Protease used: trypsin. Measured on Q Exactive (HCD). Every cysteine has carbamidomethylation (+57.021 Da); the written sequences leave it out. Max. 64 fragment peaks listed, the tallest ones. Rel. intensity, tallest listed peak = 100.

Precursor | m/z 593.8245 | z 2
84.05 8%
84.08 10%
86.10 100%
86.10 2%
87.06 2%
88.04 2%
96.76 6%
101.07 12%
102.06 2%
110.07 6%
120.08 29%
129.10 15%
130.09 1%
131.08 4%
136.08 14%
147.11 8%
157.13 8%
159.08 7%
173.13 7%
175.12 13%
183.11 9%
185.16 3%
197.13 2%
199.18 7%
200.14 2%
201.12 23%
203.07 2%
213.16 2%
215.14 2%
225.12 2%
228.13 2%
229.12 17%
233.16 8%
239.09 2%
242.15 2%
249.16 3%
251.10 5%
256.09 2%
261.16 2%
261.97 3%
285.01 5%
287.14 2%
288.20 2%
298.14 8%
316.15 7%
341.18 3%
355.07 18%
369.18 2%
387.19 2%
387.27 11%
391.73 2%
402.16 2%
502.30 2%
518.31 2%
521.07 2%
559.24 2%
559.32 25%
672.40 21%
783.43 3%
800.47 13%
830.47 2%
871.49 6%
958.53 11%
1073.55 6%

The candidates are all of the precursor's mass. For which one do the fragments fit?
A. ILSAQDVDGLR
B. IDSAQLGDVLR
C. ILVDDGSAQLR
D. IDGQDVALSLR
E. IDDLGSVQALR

B, which is IDSAQLGDVLR.

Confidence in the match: 99%
Peak assignments: imm Q-17 84.05 | imm L/I 86.10 | imm D 88.04 | imm Q 101.07 | internal SA-28 131.08 | internal SA 159.08 | y1 175.12 | internal VL-28 185.16 | a2 201.12 | internal DS 203.07 | internal VL 213.16 | b2 229.12 | internal QL 242.15 | internal SAQ 287.14 | y2 288.20 | b3-18 298.14 | b3 316.15 | b4-18 369.18 | b4 387.19 | y3 387.27 | y7-18^2 391.73 | internal DSAQ 402.16 | y4 502.30 | y5 559.32 | y6 672.40 | y7-17 783.43 | y7 800.47 | y8 871.49 | y9 958.53 | y10 1073.55